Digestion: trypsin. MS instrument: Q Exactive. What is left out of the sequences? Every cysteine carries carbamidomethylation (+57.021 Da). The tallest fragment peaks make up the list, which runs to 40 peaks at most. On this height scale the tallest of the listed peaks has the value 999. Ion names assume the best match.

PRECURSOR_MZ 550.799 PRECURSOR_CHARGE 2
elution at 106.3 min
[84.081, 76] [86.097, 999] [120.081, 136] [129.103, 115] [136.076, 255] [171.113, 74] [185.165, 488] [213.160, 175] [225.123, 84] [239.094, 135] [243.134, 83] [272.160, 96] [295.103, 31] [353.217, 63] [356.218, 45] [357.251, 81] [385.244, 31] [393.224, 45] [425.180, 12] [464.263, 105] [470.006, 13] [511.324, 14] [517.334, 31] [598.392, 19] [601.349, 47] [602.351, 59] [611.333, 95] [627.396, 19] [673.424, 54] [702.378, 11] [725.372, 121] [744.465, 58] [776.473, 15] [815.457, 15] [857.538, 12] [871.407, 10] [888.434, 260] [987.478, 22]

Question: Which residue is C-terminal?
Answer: The residue is arginine (R).

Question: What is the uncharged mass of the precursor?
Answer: The value is 1099.583 Da, the product of (m/z − 1.00728) and 2.

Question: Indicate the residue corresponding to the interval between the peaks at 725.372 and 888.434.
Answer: The distance between the peaks is 163.062, which fits the residue mass of tyrosine (Y), 163.063.

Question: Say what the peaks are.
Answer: 393.22 y3 +FAR, 464.26 y4 +A, 611.33 y5 +F, 725.37 y6 +N, 888.43 y7 +Y, 213.16 b2 +LV, 871.41 y7-NH3, 185.17 a2, 425.18 internal-YNF, 86.10 imm L/I, 120.08 imm F, 136.08 imm Y

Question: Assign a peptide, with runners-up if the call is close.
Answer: LVYNFAFAR
Confidence in the match: confident, 99%

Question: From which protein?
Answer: Long-chain-fatty-acid--CoA ligase (acs-5, Q9XWD1), residues 375 to 383.

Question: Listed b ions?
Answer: b2.

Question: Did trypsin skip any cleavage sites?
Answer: Zero missed sites.